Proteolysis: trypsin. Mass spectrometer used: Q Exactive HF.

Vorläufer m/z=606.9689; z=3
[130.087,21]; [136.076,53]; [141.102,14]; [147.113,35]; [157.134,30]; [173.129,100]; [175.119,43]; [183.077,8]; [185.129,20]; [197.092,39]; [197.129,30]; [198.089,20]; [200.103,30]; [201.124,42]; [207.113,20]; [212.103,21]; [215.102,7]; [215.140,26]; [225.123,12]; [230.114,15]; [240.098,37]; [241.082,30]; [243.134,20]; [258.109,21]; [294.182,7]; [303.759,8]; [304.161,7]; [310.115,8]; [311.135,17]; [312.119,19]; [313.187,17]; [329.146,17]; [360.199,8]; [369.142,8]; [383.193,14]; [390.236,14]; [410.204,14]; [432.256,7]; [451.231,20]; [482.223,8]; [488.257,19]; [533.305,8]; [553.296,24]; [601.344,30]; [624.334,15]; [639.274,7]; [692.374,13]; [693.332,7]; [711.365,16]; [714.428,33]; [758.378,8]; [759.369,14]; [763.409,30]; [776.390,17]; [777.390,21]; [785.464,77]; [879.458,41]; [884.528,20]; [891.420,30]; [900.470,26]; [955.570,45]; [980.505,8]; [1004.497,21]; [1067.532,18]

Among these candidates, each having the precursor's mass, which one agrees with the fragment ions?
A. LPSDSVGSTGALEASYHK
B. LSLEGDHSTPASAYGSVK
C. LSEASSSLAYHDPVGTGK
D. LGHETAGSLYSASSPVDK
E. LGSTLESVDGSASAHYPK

Choose B, LSLEGDHSTPASAYGSVK. Count of matched b and y ions: 2 for A, 9 for B, 2 for C, 1 for D and 1 for E.

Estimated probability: 99%
Marked peaks: y1-NH3 130.087, imm Y 136.076, y1 147.113, a2 173.129, b2 201.124, ASA-H2O internal 212.103, ASA internal 230.114, y6-NH3++ 304.161, GDH internal 310.115, y8-NH3++ 383.193, y4 390.236, y5 553.296, y6 624.334, y7 711.365, y9 879.458, y10 980.505, y11 1067.532
Probable second peptide in the scan: IAQLEEQLDNETKER (3+), giving y1 175.119, b2 185.129, b3 313.187, y3 432.256, y4 533.305, y6 776.390, y7 891.420, y8 1004.497